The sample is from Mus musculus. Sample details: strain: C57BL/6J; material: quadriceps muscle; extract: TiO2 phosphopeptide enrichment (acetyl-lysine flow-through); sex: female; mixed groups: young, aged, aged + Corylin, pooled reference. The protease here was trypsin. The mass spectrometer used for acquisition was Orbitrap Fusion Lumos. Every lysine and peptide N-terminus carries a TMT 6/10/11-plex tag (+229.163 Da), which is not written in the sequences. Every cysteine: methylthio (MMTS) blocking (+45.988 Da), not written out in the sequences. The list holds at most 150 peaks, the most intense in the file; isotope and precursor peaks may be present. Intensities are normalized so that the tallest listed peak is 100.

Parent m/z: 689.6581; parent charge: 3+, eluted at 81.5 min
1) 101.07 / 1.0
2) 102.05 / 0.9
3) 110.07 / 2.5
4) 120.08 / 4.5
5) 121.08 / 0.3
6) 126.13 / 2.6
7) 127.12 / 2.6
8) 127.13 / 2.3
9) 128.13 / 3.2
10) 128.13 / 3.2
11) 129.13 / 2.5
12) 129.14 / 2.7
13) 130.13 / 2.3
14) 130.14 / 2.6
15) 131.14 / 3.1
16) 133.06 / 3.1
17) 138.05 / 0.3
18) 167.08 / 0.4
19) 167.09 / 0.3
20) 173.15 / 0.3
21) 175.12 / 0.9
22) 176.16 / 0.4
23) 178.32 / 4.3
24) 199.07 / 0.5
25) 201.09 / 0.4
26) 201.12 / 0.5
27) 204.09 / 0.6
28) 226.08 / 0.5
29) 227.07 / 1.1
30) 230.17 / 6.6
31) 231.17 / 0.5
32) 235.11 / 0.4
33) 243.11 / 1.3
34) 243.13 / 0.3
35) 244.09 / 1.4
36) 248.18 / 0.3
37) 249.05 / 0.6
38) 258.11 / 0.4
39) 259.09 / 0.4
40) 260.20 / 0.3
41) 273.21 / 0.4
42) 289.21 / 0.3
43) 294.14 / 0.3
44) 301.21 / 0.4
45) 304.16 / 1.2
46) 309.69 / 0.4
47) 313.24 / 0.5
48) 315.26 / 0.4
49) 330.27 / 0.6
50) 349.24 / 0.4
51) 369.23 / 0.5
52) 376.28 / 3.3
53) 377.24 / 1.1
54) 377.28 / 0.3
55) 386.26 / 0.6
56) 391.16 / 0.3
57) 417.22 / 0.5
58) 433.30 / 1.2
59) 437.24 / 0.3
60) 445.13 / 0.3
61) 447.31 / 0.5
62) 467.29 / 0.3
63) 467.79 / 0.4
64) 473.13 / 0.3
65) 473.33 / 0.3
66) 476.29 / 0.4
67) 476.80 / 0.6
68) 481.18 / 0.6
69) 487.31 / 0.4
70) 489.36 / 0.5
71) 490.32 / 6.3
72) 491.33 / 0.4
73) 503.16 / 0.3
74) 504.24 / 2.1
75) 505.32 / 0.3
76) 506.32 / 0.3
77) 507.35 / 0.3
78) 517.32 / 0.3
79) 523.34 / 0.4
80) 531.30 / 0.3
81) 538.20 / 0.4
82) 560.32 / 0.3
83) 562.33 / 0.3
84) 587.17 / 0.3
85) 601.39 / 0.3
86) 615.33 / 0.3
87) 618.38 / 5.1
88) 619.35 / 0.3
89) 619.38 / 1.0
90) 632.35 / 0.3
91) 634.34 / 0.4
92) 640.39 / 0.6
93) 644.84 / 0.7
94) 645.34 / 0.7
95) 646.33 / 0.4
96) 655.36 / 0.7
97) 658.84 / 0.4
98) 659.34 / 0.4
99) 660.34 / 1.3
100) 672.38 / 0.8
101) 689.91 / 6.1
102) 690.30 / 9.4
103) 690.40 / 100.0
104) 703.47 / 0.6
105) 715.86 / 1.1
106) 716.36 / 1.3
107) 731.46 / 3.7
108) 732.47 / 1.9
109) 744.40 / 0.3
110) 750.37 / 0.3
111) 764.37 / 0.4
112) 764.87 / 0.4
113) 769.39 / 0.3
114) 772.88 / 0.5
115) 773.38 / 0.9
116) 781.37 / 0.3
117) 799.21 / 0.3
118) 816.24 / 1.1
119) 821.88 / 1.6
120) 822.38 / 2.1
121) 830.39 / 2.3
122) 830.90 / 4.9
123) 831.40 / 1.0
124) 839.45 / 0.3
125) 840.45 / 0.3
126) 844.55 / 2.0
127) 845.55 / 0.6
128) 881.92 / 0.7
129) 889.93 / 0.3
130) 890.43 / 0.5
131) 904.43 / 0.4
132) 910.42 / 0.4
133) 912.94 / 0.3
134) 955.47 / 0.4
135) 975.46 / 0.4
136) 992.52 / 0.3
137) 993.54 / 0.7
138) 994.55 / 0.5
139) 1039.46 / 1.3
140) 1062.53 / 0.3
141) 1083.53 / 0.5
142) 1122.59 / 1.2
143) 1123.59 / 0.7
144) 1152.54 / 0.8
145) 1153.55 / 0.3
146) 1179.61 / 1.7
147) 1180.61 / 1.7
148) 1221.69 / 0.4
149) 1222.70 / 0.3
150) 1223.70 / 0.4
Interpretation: FLQLLCEGHNNDFQN, firm, 99%
PTMs: only the fixed ones
Formula: C87[13C]4H136N23[15N]O27S2
Calculated mass: 2065.9553 Da
Mass error: -1.4 ppm
Share of listed intensity explained: 35%
Backbone bonds with an ion: 13 of 14
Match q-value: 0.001
Species: Mus musculus
Precursor neutral mass: 2065.952 Da
Peptide ends: one end was not made by the enzyme
Order not shown by the fragments: F13-Q14
Ions assigned: 133.06 [y1], 377.24 [b1], 490.32 [b2], 618.38 [b3], 731.46 [b4], 844.55 [b5], 993.54 [b6], 1122.59 [b7], 1179.61 [b8], 658.84 [b9²⁺], 715.86 [b10²⁺], 772.88 [b11²⁺], 830.39 [b12²⁺], 243.11 [y2-H2O], 244.09 [y2-NH3], 391.16 [y3-NH3], 764.37 [b11-NH3²⁺], 821.88 [b12-NH3²⁺], 349.24 [a1], 703.47 [a4], 473.13 [internal-CEGH], 481.18 [internal-HNND], 101.07 [immonium Q], 102.05 [immonium E], 110.07 [immonium H], 120.08 [immonium F], 230.17 [tag ion], 126.13 [reporter ion], 127.12 [reporter ion], 127.13 [reporter ion], 128.13 [reporter ion], 128.13 [reporter ion], 129.13 [reporter ion], 129.14 [reporter ion], 130.13 [reporter ion], 130.14 [reporter ion], 131.14 [reporter ion], 121.08 [immonium F isotope], 231.17 [tag ion isotope], 491.33 [b2 isotope], 619.38 [b3 isotope], 659.34 [b9²⁺ isotope], 716.36 [b10²⁺ isotope], 732.47 [b4 isotope], 764.87 [b11-NH3²⁺ isotope], 773.38 [b11²⁺ isotope], 822.38 [b12-NH3²⁺ isotope], 845.55 [b5 isotope], 994.55 [b6 isotope], 1123.59 [b7 isotope], 1180.61 [b8 isotope]